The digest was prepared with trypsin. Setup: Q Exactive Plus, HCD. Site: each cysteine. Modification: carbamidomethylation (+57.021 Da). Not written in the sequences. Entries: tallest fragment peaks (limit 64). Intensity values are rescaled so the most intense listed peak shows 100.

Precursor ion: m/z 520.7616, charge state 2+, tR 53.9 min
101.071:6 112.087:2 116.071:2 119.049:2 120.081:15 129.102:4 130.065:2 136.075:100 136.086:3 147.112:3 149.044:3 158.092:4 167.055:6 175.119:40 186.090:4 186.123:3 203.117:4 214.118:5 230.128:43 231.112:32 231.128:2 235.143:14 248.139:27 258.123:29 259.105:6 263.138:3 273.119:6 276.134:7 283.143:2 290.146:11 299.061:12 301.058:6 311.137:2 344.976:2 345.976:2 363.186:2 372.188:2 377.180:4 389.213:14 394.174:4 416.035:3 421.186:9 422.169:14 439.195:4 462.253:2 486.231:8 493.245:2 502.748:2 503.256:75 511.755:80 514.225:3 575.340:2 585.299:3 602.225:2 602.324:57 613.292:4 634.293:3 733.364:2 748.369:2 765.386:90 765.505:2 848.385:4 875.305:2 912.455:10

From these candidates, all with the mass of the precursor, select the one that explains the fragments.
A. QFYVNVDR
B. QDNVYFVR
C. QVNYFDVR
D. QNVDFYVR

QFYVNVDR, listed as A. Matched b and y fragment ions: 9 for A, 2 for B, 3 for C and 2 for D.

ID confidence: confident
Peak labels: 175.119 -> y1 +R, 290.146 -> y2 +D, 389.213 -> y3 +V, 503.256 -> y4 +N, 602.324 -> y5 +V, 765.386 -> y6 +Y, 912.455 -> y7 +F, 276.134 -> b2 +QF, 439.195 -> b3 +Y, 158.092 -> y1-NH3, 273.119 -> y2-NH3, 372.188 -> y3-NH3, 486.231 -> y4-NH3, 585.299 -> y5-NH3, 258.123 -> b2-H2O, 259.105 -> b2-NH3, 421.186 -> b3-H2O, 422.169 -> b3-NH3, 634.293 -> b5-H2O, 733.364 -> b6-H2O, 848.385 -> b7-H2O, 101.071 -> a1, 248.139 -> a2, 511.755 -> p-H2O^2, 186.123 -> internal-VN-CO, 214.118 -> internal-VN, 235.143 -> internal-YV-CO, 263.138 -> internal-YV, 283.143 -> internal-FY-CO, 311.137 -> internal-FY, 377.180 -> internal-YVN, 112.087 -> imm R-NH3, 120.081 -> imm F, 136.075 -> imm Y